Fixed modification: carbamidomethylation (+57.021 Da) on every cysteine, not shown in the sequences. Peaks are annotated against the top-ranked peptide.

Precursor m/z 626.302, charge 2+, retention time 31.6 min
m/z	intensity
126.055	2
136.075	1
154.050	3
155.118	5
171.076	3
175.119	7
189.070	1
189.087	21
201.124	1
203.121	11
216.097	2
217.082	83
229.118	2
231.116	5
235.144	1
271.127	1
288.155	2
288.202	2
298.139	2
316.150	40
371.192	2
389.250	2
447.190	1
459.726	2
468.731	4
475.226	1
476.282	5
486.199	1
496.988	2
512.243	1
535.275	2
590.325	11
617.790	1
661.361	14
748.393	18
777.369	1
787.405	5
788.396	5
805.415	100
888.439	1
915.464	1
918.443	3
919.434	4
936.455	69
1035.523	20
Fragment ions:
175.119 y1
288.202 y2
389.250 y3
476.282 y4
590.325 y5
661.361 y6
748.393 y7
805.415 y8
936.455 y9
468.731 y9²⁺
1035.523 y10
217.082 b2
316.150 b3
447.190 b4
787.405 y8-H2O
788.396 y8-NH3
918.443 y9-H2O
919.434 y9-NH3
459.726 y9-H2O²⁺
298.139 b3-H2O
486.199 b5-H2O
189.087 a2
288.155 a3
617.790 p-NH3²⁺
189.070 internal MG
201.124 internal Q[Deamidated]V-CO
203.121 internal VM-CO
216.097 internal GSA
229.118 internal Q[Deamidated]V
231.116 internal VM
Ranked matches: {"SQ[Deamidated]VMGSANSTLR": "99%"}
Modifications: deamidation on Q2
Theoretical neutral mass: 1250.5925 Da
Bond coverage: 10 of 11
Protein: G-protein coupled receptor family C group 5 member C (GPRC5C, Q9NQ84)
Protein positions: 398-409
Neutral mass: 1250.589 Da

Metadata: The sample material stems from Homo sapiens. The peptide ions were fragmented by HCD.